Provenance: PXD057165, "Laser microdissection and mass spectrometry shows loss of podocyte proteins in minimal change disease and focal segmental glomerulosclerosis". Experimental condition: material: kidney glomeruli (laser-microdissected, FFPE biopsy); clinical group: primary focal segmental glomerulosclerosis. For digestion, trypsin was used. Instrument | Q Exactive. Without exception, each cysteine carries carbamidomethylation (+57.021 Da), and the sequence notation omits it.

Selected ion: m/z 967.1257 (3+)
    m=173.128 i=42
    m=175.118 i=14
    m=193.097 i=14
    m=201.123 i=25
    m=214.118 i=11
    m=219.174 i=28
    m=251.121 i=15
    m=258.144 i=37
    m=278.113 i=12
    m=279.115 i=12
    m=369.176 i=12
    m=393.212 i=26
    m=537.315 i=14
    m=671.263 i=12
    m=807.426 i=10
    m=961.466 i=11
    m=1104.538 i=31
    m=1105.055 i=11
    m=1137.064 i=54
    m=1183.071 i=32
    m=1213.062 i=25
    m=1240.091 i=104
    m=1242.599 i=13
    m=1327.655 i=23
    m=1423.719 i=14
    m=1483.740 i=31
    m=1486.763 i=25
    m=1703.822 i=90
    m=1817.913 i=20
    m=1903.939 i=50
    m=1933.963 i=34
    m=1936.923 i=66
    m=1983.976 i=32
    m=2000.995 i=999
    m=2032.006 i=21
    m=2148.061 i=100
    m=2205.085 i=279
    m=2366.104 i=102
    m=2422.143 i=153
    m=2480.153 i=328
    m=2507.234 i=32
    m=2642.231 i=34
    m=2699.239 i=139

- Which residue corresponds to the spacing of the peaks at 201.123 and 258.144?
  A difference of 57.021 is observed; it matches glycine (G), residue mass 57.021.

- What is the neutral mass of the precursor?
  2898.355 Da. Working: subtract the proton mass 1.00728 from the m/z, then multiply by 3.

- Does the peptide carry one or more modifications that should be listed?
  No, there is none to report.

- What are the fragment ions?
  175.118 y1 +R; 807.426 y7; 1327.655 y11; 1483.740 y13 +GV; 1703.822 y15 +GY; 1903.939 y17 +SL; 2000.995 y18 +P; 2148.061 y19 +F; 2205.085 y20 +G; 1183.071 y21²⁺ +C; 2422.143 y22 +G; 1240.091 y23²⁺ +G; 2642.231 y24 +Y; 2699.239 y25 +G; 201.123 b2 +SL; 258.144 b3 +G; 1983.976 y18-NH3; 173.128 a2; 214.118 GVG internal; 278.113 GYG internal

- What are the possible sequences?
  - SLGYGGCGFPSLGYGVGFCRPTYLASR	very high, 99%

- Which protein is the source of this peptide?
  Keratin-associated protein 13-1 (KRTAP13-1, Q8IUC0), residues 129 to 155.

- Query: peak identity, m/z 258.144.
  For m/z 258.144, the assignment is b3: the first 3 residues (SLG), charge 1+.

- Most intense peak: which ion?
  Ion y18 is the peak at m/z 2000.995: the last 18 residues (PSLGYGVGFCRPTYLASR), charge 1+.